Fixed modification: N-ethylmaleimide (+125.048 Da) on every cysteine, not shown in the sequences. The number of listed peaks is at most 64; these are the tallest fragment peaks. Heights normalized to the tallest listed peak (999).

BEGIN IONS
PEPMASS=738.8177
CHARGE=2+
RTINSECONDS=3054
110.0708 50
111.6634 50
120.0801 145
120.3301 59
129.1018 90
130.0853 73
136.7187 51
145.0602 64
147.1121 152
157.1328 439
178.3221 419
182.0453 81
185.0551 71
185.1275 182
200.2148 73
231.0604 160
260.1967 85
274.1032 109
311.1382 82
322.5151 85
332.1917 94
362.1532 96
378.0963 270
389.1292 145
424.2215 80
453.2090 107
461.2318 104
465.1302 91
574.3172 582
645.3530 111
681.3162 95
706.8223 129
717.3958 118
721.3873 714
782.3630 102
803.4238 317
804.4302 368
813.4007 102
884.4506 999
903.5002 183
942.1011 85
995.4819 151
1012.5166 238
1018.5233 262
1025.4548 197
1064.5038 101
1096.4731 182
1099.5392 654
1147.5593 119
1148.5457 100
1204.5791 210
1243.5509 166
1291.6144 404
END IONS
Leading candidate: N[Deamidated]DM[Oxidation]SQYFGEQLK [98%]
Modifications: deamidation on N1 and oxidation on M3
Formula: C63H93N15O24S
Explained intensity: 46%
Precursor neutral mass: 1475.621 Da
Matched peaks:
imm. F: 120.0801
y(1)-H2O+: 129.1018
y(1)-NH3+: 130.0853
y(1)+: 147.1121
b(2)+: 231.0604
y(2)+: 260.1967
YF internal: 311.1382
b(3)+: 378.0963
b(4)+: 465.1302
y(5)+: 574.3172
y(11)++: 681.3162
precursor-CH4SO++: 706.8223
y(6)+: 721.3873
y(7)+: 884.4506
y(8)-NH3+: 995.4819
y(8)+: 1012.5166
y(9)+: 1099.5392

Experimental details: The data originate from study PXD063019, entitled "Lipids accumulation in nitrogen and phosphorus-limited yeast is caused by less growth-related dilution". Organisms in this study: Yarrowia lipolytica and Rhodotorula toruloides. Sample conditions: strain: IFO0880; material: cells; method: label-free data-dependent acquisition, Orbitrap Fusion Lumos. Proteins were digested with trypsin. The data were collected using HCD fragmentation.